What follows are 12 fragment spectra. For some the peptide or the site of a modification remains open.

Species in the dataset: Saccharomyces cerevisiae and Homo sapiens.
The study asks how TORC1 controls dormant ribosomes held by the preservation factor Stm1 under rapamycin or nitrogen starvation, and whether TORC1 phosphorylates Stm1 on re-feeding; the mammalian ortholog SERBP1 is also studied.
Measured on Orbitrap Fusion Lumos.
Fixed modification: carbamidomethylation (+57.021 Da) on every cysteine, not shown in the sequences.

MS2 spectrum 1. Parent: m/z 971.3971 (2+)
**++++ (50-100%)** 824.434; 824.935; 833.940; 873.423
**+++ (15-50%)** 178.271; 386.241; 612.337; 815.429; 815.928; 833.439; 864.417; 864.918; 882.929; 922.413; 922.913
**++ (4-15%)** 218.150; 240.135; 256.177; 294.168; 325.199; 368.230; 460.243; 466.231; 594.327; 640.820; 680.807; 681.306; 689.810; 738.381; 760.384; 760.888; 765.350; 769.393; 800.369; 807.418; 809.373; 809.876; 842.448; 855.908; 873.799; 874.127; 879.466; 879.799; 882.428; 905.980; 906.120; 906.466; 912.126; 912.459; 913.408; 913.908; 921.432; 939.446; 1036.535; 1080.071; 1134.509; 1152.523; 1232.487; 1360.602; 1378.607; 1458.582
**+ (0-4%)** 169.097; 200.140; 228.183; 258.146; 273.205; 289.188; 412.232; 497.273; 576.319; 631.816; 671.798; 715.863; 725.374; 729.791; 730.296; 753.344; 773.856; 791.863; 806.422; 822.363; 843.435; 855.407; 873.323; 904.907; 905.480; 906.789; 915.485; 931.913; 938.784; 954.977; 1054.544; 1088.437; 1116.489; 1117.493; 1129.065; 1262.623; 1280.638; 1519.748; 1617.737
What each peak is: y2 +AK (218.15), y3 +A (289.19), y4 +P (386.24), y6 +PE (612.34), b2 +RV (256.18), b6 (753.34), b8 +SV (939.45), y2-H2O (200.14), y4-H2O (368.23), y5-H2O (497.27), y6-H2O (594.33), y8-H3PO4 (738.38), b3-H3PO4 (325.20), b4-H3PO4 (412.23), b7-H2O (822.36), b8-H2O (921.43), b9-H2O (1088.44), b11-H3PO4 (1232.49), b13-H3PO4 (1458.58), b13-H3PO4²⁺ (729.79), a2 (228.18), prec-H3PO4²⁺ (922.41), b13-H3PO4²⁺ iso1 (730.30), prec-H3PO4²⁺ iso1 (922.91)
Sequence: RVS(+79.97)SSRSVS(+79.97)GS(+79.97)PEPAAK (doubtful, 30%); RVSS(+79.97)SRSVS(+79.97)GS(+79.97)PEPAAK (doubtful, 25%); RVSSS(+79.97)RSVS(+79.97)GS(+79.97)PEPAAK (doubtful, 10%); RVS(+79.97)SSRS(+79.97)VSGS(+79.97)PEPAAK (doubtful, 10%); none of these (doubtful, 25%)
These differ only in where the modification sits.

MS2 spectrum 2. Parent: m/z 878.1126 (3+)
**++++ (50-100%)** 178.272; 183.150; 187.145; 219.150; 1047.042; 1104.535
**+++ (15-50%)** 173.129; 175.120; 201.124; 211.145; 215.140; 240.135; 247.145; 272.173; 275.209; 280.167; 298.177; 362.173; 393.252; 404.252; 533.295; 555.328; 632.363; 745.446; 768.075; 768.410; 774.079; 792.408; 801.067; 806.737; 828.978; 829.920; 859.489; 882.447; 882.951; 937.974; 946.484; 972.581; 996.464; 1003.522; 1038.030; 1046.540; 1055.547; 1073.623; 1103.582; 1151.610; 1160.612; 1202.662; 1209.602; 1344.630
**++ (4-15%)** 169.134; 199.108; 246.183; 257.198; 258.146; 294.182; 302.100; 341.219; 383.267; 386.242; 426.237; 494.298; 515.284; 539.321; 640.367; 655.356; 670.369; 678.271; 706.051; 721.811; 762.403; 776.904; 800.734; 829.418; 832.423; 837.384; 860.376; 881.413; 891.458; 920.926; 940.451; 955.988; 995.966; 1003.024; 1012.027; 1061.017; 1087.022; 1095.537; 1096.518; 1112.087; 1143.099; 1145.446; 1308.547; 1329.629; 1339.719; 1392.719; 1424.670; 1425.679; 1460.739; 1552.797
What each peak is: y2 +KK (275.21), y3 +E (404.25), y4 +E (533.30), y5 +V (632.36), y6 +I (745.45), y7 +N (859.49), y8 +L (972.58), y9 +T (1073.62), y10 +E (1202.66), y11 +H (1339.72), y11²⁺ (670.37), y16²⁺ (940.45), y18²⁺ +LQ (1061.02), y19²⁺ +S (1104.54), y21²⁺ +PL (1209.60), y21³⁺ (806.74), b2 +IT (215.14), y2-H2O (257.20), y3-H2O (386.24), y4-H2O (515.28), y4-H2O²⁺ (258.15), y14-H3PO4 (1552.80), y14-H3PO4²⁺ (776.90), y15-NH3²⁺ (881.41), y16-H3PO4²⁺ (891.46), y17-NH3²⁺ (995.97), y18-H3PO4²⁺ (1012.03), y19-H3PO4²⁺ (1055.55), y19-H2O²⁺ (1095.54), y20-H3PO4²⁺ (1112.09), y21-H3PO4²⁺ (1160.61), b3-H2O (294.18), b5-H2O (494.30), a2 (187.15), PLS-H2O internal (280.17), PLS internal (298.18), LNI internal (341.22), PLSLQ internal (539.32), PLSLQT internal (640.37), y17-NH3²⁺ iso1 (996.46)
Sequence: ITPLSLQTQGS(+79.97)SHETLNIVEEKK (tentative, 60%); ITPLSLQTQGSS(+79.97)HETLNIVEEKK (doubtful, 35%); ITPLSLQT(+79.97)QGSSHETLNIVEEKK (doubtful, 5%)
These differ only in where the modification sits.

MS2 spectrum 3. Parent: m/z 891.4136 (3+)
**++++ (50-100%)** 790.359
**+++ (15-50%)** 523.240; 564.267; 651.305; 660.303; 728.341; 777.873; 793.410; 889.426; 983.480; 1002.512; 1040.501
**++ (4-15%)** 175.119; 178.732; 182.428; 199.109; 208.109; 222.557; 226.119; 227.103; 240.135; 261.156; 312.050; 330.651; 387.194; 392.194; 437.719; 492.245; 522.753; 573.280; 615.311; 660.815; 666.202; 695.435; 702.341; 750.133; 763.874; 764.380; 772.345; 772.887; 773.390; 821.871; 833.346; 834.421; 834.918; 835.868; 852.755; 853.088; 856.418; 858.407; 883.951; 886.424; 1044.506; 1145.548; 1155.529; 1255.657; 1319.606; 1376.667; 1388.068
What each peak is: y2 +NK (261.16), y5 +SSE (564.27), y7 +PE (790.36), y8 +V (889.43), y9 +I (1002.51), y12 +PGV (1255.66), b4 (523.24), b5 +H (660.30), b5²⁺ (330.65), b6 +L (773.39), b6²⁺ (387.19), b7²⁺ +T (437.72), b15²⁺ (835.87), y7-H2O (772.35), b7-H2O (856.42), b9-H3PO4 (1044.51), b9-H3PO4²⁺ (522.75), b10-H3PO4 (1145.55), b10-H3PO4²⁺ (573.28), b12-H3PO4 (1319.61), PE-CO internal (199.11), PE internal (227.10)
Sequence: HRNDHLTS(+79.97)TTSSPGVIVPESSENK (leaning, 75%); HRNDHLT(+79.97)STTSSPGVIVPESSENK (doubtful, 10%); HRNDHLTST(+79.97)TSSPGVIVPESSENK (doubtful, 5%)
These differ only in where the modification sits.

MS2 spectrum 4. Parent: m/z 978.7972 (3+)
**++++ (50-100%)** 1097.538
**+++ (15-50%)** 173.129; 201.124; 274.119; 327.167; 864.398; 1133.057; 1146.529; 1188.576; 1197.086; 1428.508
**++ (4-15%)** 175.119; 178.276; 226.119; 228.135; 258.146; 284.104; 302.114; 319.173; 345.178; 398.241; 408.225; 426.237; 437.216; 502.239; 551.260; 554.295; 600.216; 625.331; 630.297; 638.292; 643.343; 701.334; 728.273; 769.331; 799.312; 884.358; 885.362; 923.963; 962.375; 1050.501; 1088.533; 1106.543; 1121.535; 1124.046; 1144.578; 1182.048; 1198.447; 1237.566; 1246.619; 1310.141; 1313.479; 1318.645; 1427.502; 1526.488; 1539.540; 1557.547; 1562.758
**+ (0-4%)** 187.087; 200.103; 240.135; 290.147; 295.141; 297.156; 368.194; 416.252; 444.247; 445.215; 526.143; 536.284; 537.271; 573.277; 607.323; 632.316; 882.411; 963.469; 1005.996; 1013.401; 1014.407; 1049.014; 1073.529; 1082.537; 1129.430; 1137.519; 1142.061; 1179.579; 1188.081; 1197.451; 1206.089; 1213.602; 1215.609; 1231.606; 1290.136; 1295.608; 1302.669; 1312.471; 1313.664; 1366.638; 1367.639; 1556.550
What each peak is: y1 +R (175.12), y3 +GS (319.17), y6 +GGS(+79.97) (600.22), y8 +GA (728.27), y9 +A (799.31), y10 +Y (962.38), y24²⁺ (1146.53), y25²⁺ +A (1182.05), y27²⁺ +VQ (1295.61), y29²⁺ +GS (1367.64), b2 +SL (201.12), b3 +G (258.15), b4 +S (345.18), b5 +V (444.25), b7 +QA (643.34), y5-H3PO4 (445.22), y6-H3PO4 (502.24), y7-H3PO4 (573.28), y8-H3PO4 (630.30), y9-H3PO4 (701.33), y10-H3PO4 (864.40), y11-H3PO4 (963.47), y12-H3PO4 (1050.50), y13-H3PO4 (1121.54), y16-H3PO4 (1366.64), y18-H3PO4 (1562.76), y21-H3PO4²⁺ (923.96), y23-H3PO4²⁺ (1049.01), y24-H3PO4²⁺ (1097.54), y24-H2O²⁺ (1137.52), y25-H3PO4²⁺ (1133.06), y26-H3PO4²⁺ (1197.09), y26-NH3²⁺ (1237.57), y27-H3PO4²⁺ (1246.62), y28-H3PO4²⁺ (1290.14), y29-H3PO4²⁺ (1318.65), b3-H2O (240.14), b4-H2O (327.17), b5-H2O (426.24), b6-H2O (554.30), b7-H2O (625.33), b26-NH3²⁺ (1188.08), a2 (173.13), a5 (416.25), QA internal (200.10), VQ internal (228.14), QAP internal (297.16), PSYGAR internal (632.32)
Sequence: SLGSVQAPSYGARPVSSAASVYAGAGGS(+79.97)GSR (fairly confident, 90%); SLGSVQAPSYGARPVSSAASVYAGAGGSGS(+79.97)R (doubtful, 10%)
These differ only in where the modification sits.
Calculated mass: 2933.3669 Da
Matched intensity: 63%
Bonds covered: 12 of 30

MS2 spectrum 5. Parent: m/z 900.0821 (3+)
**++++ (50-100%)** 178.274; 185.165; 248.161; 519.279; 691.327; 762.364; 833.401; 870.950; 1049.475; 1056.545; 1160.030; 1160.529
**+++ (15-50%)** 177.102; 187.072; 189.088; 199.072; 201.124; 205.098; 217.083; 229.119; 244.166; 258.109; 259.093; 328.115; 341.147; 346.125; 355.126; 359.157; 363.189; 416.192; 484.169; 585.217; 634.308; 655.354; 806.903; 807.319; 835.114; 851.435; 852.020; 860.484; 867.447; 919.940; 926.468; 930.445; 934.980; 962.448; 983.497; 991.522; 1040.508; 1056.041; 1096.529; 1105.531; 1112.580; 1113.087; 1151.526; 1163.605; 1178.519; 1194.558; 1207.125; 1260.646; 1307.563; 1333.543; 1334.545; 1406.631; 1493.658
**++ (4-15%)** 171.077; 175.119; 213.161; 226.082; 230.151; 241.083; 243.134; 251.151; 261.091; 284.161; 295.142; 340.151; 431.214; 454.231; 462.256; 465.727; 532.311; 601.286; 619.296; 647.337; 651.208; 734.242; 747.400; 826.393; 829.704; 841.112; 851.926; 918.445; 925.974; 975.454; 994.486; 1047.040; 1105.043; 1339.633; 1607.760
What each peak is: y2 +TK (248.16), y3 +D (363.19), y4 +V (462.26), y5 +G (519.28), y6 +D (634.31), y7 +G (691.33), y8 +A (762.36), y9 +A (833.40), y10 +E (962.45), y11 +S (1049.48), y12 +E (1178.52), y13 +E (1307.56), y14 +V (1406.63), y15 +S (1493.66), y18²⁺ +TKL (918.45), b2 +LV (213.16), y2-H2O (230.15), y23-H3PO4²⁺ (1194.56), b22-NH3²⁺ (1160.03), a2 (185.17), EES-H2O internal (328.12), EES internal (346.13), SEAA internal (359.16), PS(+79.97)QEE internal (651.21), b22-NH3²⁺ iso1 (1160.53)
Sequence: LVPS(+79.97)QEETKLSVEESEAAGDGVDTK (fairly confident, 90%); LVPSQEET(+79.97)KLSVEESEAAGDGVDTK (doubtful, 5%)
These differ only in where the modification sits.
Calculated mass: 2697.2270 Da
Matched intensity: 38%
Bonds covered: 16 of 24

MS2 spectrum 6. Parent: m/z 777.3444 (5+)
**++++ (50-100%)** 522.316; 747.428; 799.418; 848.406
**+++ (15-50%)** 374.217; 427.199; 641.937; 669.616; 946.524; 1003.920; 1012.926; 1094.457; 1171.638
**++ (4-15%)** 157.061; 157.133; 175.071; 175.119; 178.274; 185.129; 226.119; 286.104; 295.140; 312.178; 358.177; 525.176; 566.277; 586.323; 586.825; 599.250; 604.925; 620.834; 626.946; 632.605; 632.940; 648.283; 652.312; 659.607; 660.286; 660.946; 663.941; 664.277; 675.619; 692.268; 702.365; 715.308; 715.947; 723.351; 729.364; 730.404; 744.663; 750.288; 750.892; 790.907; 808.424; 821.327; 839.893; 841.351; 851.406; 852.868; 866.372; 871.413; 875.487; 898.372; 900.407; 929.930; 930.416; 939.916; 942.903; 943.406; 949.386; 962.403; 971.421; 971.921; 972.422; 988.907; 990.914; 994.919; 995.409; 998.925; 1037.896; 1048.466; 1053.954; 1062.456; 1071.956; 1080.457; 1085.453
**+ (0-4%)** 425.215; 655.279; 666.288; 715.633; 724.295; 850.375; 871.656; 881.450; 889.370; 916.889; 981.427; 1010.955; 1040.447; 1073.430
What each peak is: y1 +R (175.12), y2 +H (312.18), y4 +PI (522.32), y6 +PQ (747.43), y6²⁺ (374.22), y7 +Q (875.49), y8 +A (946.52), y10 +PQ (1171.64), y10²⁺ (586.32), y14²⁺ (848.41), y15²⁺ +Y (929.93), b2 +SS (175.07), b8 (900.41), b15²⁺ (841.35), b16²⁺ +N (898.37), b16³⁺ (599.25), b17²⁺ +Q (962.40), b17³⁺ (641.94), b18²⁺ +T (1012.93), b18³⁺ (675.62), b19²⁺ +Y (1094.46), y6-NH3 (730.40), y11-H3PO4²⁺ (620.83), y12-H3PO4²⁺ (702.37), y13-H3PO4²⁺ (750.89), y14-H3PO4²⁺ (799.42), y14-NH3²⁺ (839.89), b2-H2O (157.06), b3-H2O (286.10), b16-H2O²⁺ (889.37), b18-H2O²⁺ (1003.92), b19-H2O²⁺ (1085.45), prec⁴⁺ (971.42), PQ internal (226.12), YPP internal (358.18), PQAQ internal (425.22), PPYS(+79.97) internal (525.18), PPYS(+79.97)PQ internal (750.29), y10²⁺ iso1 (586.83)
Sequence: SSEPVREDSSGM(+15.99)HHENQTYPPYS(+79.97)PQAQPQPIHR (confident, 99%)
Calculated mass: 3881.6853 Da
Matched intensity: 60%
Bonds covered: 14 of 32

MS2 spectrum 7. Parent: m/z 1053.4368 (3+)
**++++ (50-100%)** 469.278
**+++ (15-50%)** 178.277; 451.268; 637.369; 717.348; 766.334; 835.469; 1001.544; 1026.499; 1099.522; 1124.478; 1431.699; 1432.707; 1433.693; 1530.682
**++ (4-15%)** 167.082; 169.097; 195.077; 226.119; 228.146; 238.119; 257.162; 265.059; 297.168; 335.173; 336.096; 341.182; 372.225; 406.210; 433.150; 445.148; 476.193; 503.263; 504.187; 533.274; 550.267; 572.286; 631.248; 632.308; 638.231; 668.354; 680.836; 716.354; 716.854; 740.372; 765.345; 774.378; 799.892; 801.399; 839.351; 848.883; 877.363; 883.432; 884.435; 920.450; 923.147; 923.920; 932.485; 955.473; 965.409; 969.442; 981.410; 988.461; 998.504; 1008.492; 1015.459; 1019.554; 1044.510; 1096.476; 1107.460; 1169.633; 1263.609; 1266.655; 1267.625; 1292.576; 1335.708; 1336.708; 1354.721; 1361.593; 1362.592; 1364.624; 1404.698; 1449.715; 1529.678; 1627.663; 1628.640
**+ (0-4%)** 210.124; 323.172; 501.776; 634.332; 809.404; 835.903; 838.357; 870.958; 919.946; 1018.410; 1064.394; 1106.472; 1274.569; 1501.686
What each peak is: y3 +PQK (372.23), y4 +P (469.28), y6 +PA (637.37), y8 +PT (835.47), y10 +PS(+79.97) (1099.52), y10²⁺ (550.27), b2 +RA (228.15), b5 +S(+79.97)NE (638.23), b6 +K (766.33), b10 (1124.48), b12 +PA (1292.58), b15 +S(+79.97)PA (1627.66), y2-H2O (257.16), y4-H2O (451.27), y10-H3PO4 (1001.54), y12-H3PO4 (1169.63), y14-H3PO4 (1433.69), y14-H3PO4²⁺ (717.35), y16-H3PO4²⁺ (801.40), b3-H3PO4 (297.17), b6-H3PO4 (668.35), b7-H2O (877.36), b10-H3PO4 (1026.50), b10-H2O (1106.47), b10-NH3 (1107.46), b13-H3PO4 (1361.59), b15-H3PO4 (1529.68), b15-H3PO4²⁺ (765.35), b19-H3PO4²⁺ (981.41), a10 (1096.48), AP internal (169.10), PQ internal (226.12), S(+79.97)P internal (265.06), PPQ internal (323.17), PAS(+79.97) internal (336.10), PAS(+79.97)P internal (433.15), PAS(+79.97)PA internal (504.19), PAPS(+79.97)PT internal (631.25), b13-H3PO4 iso1 (1362.59), b15-H3PO4 iso1 (1530.68), b15 iso1 (1628.64)
Sequence: RAS(+79.97)NEKESAAPAS(+79.97)PAPS(+79.97)PAPS(+79.97)PTPAPPQK (fairly confident, 95%)
Calculated mass: 3157.2961 Da
Matched intensity: 59%
Bonds covered: 11 of 28

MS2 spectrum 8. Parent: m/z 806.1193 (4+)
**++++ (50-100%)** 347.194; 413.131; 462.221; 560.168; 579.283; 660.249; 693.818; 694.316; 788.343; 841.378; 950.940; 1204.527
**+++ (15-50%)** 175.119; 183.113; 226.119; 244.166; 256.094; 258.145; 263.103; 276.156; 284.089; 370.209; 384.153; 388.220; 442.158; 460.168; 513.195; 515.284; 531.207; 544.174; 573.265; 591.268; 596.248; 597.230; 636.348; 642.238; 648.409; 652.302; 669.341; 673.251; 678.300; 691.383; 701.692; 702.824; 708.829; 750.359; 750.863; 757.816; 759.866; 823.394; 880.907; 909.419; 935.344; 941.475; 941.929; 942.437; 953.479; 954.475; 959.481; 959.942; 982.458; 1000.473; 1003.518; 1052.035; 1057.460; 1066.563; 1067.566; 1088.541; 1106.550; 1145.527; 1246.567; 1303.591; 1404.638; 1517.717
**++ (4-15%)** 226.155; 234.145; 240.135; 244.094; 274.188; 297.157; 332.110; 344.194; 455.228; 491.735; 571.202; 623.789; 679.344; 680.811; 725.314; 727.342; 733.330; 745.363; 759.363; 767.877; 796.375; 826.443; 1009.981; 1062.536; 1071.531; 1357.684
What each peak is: y6 (727.34), y7 +N (841.38), y8 +T (942.44), y9 +D (1057.46), y10 +F (1204.53), b6 (636.35), b7 +C (796.38), b8 +W (982.46), b8²⁺ (491.74), b9 +Y (1145.53), b9²⁺ (573.27), b10 +T (1246.57), b10²⁺ (623.79), b11 +G (1303.59), b11²⁺ (652.30), b12 +T (1404.64), b12²⁺ (702.82), b13 +L (1517.72), b13²⁺ (759.36), b14²⁺ +Q (823.39), b15²⁺ +D (880.91), b16²⁺ +G (909.42), b17²⁺ +T (959.94), y4-H3PO4 (388.22), y5-H2O (596.25), y5-NH3 (597.23), y9-H3PO4 (959.48), y10-H3PO4 (1106.55), y20-H3PO4²⁺ (1071.53), b12-H2O²⁺ (693.82), b12-NH3²⁺ (694.32), b13-H2O²⁺ (750.36), b17-H2O²⁺ (950.94), b18-H2O²⁺ (1000.47), a8 (954.48), GTV-H2O internal (240.14), GTV internal (258.15), b13-H2O²⁺ iso1 (750.86), b13²⁺ iso1 (759.87)
Sequence: KGDVVHCWYTGTLQDGTVFDTNIQTS(+79.97)AK (fairly confident, 85%); KGDVVHCWYTGTLQDGTVFDTNIQT(+79.97)SAK (doubtful, 15%)
These differ only in where the modification sits.
Calculated mass: 3220.4536 Da
Matched intensity: 41%
Bonds covered: 17 of 27

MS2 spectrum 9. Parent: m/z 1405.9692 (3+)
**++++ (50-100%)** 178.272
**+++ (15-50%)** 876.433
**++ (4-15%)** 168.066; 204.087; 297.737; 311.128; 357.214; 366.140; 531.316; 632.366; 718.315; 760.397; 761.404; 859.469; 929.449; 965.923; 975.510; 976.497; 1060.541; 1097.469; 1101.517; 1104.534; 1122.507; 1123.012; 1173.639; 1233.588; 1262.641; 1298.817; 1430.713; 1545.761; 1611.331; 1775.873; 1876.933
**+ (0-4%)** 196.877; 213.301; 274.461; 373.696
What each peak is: none made
Sequence: unidentified

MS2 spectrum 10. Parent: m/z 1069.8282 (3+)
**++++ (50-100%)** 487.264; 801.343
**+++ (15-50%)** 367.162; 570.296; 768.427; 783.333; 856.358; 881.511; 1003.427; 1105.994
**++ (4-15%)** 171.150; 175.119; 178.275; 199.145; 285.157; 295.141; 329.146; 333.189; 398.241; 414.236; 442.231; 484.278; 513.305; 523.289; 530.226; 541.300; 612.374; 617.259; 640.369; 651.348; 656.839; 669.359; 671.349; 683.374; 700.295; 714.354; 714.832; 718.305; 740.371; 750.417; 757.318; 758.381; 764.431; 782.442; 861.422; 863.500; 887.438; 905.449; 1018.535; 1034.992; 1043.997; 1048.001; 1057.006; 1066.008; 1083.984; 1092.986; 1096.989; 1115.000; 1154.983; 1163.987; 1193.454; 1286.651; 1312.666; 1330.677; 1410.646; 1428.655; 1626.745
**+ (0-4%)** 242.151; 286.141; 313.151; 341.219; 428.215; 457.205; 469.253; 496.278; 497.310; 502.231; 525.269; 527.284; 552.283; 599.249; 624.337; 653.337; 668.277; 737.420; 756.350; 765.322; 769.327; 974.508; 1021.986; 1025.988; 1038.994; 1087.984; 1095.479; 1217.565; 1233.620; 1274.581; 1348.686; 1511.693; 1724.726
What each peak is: y1 +R (175.12), y3 +GT (333.19), y5 +PG (487.26), y6 +T(+79.97) (668.28), y7 +T (769.33), y8 +S (856.36), y9 +F (1003.43), y11 +TL (1217.57), y12 +G (1274.58), y14 +PG (1428.66), y14²⁺ (714.83), y22²⁺ (1163.99), b2 +VV (199.15), b5 +LGD (484.28), b6 +G (541.30), b7 +V (640.37), b8 +Q (768.43), b9 +L (881.51), y5-H2O (469.25), y6-H3PO4 (570.30), y7-H3PO4 (671.35), y8-H3PO4 (758.38), y9-H3PO4 (905.45), y10-H3PO4 (1018.54), y13-H3PO4 (1233.62), y14-H3PO4 (1330.68), y14-H2O (1410.65), y15-H3PO4 (1511.69), y15-H3PO4²⁺ (756.35), y22-H3PO4²⁺ (1115.00), y22-H2O²⁺ (1154.98), b6-H2O (523.29), b8-H2O (750.42), b9-H2O (863.50), a2 (171.15), a6 (513.31), a7 (612.37), QL internal (242.15), GVQ internal (285.16), LGD internal (286.14), PGGT internal (313.15), GDGV internal (329.15), VQL internal (341.22), PPGD internal (367.16), GVQL internal (398.24), PPGDY internal (530.23), PPGDYS internal (617.26)
Sequence: VVLGDGVQLPPGDYSTT(+79.97)PGGTLFSTT(+79.97)PGGTR (leaning, 80%); VVLGDGVQLPPGDYS(+79.97)TTPGGTLFSTT(+79.97)PGGTR (doubtful, 15%)
These differ only in where the modification sits.

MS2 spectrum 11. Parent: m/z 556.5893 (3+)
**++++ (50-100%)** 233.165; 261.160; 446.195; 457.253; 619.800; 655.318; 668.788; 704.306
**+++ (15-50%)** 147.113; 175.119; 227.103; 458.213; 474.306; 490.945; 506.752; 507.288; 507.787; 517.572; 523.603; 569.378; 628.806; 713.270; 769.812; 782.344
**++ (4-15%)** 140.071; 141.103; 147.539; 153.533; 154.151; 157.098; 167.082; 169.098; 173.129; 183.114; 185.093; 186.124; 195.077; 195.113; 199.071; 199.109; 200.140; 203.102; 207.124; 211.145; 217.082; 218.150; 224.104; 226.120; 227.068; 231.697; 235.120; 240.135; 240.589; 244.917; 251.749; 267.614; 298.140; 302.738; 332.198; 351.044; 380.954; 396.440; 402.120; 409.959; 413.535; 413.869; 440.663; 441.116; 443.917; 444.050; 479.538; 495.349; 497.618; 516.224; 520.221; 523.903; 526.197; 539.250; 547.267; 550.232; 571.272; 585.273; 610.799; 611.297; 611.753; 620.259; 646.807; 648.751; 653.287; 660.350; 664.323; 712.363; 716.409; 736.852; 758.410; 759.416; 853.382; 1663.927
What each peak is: y1 +R (175.12), y5 (457.25), y10²⁺ (520.22), y12²⁺ +EA (620.26), y13²⁺ +P (668.79), y13³⁺ (446.20), y14²⁺ +A (704.31), b2 +FL (261.16), b3 +A (332.20), y11-H3PO4²⁺ (506.75), y12-H3PO4²⁺ (571.27), y12-NH3²⁺ (611.75), y13-H3PO4²⁺ (619.80), y14-H3PO4²⁺ (655.32), a2 (233.17), AP-CO internal (141.10), AP internal (169.10), PE-CO internal (199.11), PE internal (227.10), APE internal (298.14)
Sequence: FLAPEASGRDS(+79.97)PGGAR (leaning, 80%); FLAPEAS(+79.97)GRDSPGGAR (doubtful, 10%)
These differ only in where the modification sits.

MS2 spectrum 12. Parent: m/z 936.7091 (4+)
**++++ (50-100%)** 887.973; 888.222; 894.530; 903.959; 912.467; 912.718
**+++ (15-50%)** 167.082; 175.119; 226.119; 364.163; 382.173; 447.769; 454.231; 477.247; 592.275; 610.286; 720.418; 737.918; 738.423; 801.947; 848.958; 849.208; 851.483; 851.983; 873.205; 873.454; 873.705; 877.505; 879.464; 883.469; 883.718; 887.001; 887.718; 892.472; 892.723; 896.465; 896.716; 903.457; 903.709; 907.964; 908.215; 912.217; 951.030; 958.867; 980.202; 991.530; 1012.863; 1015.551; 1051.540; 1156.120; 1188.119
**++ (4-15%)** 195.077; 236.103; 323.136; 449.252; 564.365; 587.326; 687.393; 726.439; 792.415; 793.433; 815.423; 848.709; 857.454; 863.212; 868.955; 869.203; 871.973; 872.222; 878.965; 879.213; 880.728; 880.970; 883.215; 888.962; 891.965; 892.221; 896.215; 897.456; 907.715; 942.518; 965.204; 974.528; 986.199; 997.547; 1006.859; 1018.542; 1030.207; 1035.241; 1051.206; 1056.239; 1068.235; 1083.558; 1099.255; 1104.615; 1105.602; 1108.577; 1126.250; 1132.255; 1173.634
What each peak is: none made
Sequence: unknown